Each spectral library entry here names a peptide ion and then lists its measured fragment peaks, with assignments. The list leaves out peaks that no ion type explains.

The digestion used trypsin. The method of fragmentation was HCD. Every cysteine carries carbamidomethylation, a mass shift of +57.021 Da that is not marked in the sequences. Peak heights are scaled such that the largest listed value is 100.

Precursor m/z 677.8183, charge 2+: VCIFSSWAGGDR
BEGIN PEAKS
175.119; 25.6 <y_1>
232.112; 18.5 <a_2>
246.127; 24.3 <int. CI-CO>
260.107; 80.5 <b_2>
274.124; 10.3 <int. CI>
373.191; 15.3 <b_3>
404.191; 10.8 <y_4>
475.228; 13.6 <y_5>
661.311; 9.4 <y_6>
748.338; 17.4 <y_7>
835.371; 56.4 <y_8>
964.423; 6.9 <y_9-H2O>
982.439; 100.0 <y_9>
1095.525; 70.1 <y_10>
END PEAKS
Conf.: very strong

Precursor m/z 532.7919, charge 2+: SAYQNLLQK
BEGIN PEAKS
129.103; 30.5 <y_1-H2O>
130.086; 13.3 <y_1-NH3>
131.082; 30.3 <a_2>
136.076; 100.0 <immonium Y>
147.113; 20.9 <y_1>
159.077; 11.8 <b_2>
258.145; 9.3 <y_2-NH3>
615.384; 14.9 <y_5>
726.411; 9.9 <y_6-NH3>
743.447; 12.5 <y_6>
906.507; 11.5 <y_7>
END PEAKS
Conf.: very strong

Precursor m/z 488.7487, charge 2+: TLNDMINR
BEGIN PEAKS
175.119; 36.5 <y_1>
187.144; 100.0 <a_2>
215.141; 16.3 <b_2>
533.291; 21.0 <y_4>
648.318; 10.2 <y_5>
745.332; 11.6 <y_6-NH3>
762.357; 58.2 <y_6>
END PEAKS
Conf.: very strong